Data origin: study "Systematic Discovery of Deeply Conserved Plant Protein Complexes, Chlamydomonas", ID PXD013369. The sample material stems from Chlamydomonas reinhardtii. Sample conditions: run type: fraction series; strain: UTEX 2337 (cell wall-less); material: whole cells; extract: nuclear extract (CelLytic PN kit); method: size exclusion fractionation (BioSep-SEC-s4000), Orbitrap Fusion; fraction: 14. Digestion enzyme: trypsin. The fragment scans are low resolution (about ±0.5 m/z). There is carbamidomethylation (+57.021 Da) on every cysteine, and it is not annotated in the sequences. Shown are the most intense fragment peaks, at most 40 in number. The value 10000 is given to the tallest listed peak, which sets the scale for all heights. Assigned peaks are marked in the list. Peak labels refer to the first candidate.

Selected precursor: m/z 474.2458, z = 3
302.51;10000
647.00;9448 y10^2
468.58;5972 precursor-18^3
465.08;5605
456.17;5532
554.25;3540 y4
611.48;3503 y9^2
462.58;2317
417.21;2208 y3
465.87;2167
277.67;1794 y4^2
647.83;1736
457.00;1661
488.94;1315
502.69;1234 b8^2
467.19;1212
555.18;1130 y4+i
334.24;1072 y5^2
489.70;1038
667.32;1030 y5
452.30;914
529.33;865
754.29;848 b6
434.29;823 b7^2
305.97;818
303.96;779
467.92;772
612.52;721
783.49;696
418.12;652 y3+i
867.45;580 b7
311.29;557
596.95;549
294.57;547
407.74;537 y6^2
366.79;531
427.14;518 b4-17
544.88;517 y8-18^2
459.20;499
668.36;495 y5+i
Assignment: KADEYFLHLER 99%
Formula: C65H97N17O19
Calculated mass: 1419.7147 Da
Precursor error: +0.6 ppm
Backbone bonds with an ion: 6 of 10
Source protein: Non-specific serine/threonine protein kinase (CHLRE_02g088750v5, A0A2K3E138)
Protein positions: 3218-3228
Protein's organism: Chlamydomonas reinhardtii
Measured neutral mass: 1419.716 Da
Order not shown by the fragments: D3-Y5, L9-R11